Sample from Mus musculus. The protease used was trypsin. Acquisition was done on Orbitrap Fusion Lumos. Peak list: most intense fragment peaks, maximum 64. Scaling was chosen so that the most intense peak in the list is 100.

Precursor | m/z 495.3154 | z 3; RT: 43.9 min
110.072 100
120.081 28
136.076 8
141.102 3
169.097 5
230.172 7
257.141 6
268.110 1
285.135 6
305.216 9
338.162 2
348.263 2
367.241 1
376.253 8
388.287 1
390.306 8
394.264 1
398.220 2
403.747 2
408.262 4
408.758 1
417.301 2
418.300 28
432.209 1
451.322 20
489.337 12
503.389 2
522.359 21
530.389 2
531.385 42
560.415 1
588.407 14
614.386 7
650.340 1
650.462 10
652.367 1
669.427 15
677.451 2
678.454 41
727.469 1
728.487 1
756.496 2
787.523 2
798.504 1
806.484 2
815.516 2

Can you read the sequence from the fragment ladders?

The uncharged mass of the precursor at m/z 495.3154 (3+) is 1482.924 Da.

y ladder, read from the C-terminal end, beginning with water plus a proton (19.018):
y1 451.322: +432.304 = K(+304.21)
y2 522.359: +71.037 = A
y3 669.427: +147.068 = F
y4 806.484: +137.057 = H
Taking the last y ion from MH+ leaves 677.45 = residues not identified by this step

b series from the N-terminal end, starting value H+ (1.007):
b1 418.300: +417.293 = L/I with the terminal +304.21
b2 531.385: +113.085 = L/I
b3 678.454: +147.069 = F
b4 815.516: +137.062 = H
The whole peptide (MH+ - H2O) lies 650.41 above the last b ion, matching residues not identified by this step

The match is [+304.2071]-ILFHFAK[+304.2071] (calculated mass 1482.921 Da). The masses do not tell L from I, so that choice is not read from the ladders.

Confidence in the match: 99%
Fragment matches: y1 (451.322), y2 (522.359), y3 (669.427), y4 (806.484), y4++ (403.747), b1 (418.300), b2 (531.385), b3 (678.454), b4 (815.516), b4++ (408.262), a1 (390.306), a2 (503.389), a3 (650.462), a4 (787.523), FH-CO internal (257.141), FH internal (285.135), LFH internal (398.220), H immonium (110.072), F immonium (120.081), tag ion (305.216)